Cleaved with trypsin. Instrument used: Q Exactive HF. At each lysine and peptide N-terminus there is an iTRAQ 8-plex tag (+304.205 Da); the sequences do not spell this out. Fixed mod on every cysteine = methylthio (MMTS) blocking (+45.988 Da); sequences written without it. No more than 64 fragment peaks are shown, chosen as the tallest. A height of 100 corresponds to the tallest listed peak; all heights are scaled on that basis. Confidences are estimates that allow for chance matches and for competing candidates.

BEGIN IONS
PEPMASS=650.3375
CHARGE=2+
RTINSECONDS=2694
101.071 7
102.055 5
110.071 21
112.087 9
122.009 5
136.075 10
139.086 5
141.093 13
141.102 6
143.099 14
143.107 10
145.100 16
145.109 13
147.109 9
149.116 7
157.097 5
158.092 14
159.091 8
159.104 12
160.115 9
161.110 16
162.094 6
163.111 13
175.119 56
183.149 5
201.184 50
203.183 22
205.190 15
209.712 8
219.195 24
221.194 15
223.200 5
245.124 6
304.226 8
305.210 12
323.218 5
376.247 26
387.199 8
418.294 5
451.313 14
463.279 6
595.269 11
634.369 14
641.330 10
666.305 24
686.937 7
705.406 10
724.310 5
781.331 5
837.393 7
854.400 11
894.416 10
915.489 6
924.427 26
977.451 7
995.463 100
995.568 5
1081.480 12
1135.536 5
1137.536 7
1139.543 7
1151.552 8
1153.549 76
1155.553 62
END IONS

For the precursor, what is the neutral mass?
Applying (m/z − 1.00728) × 2 yields 1298.660 Da.

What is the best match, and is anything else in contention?
ASLECLASR
Estimated confidence: 99%

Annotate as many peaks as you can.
{"175.119": "y1", "595.269": "y5", "724.310": "y6", "837.393": "y7", "924.427": "y8", "376.247": "b1", "463.279": "b2", "705.406": "b4", "854.400": "b5", "158.092": "y1-NH3", "245.124": "y2-NH3", "641.330": "p-H2O++", "102.055": "imm E", "112.087": "imm R-NH3", "305.210": "intact tag"}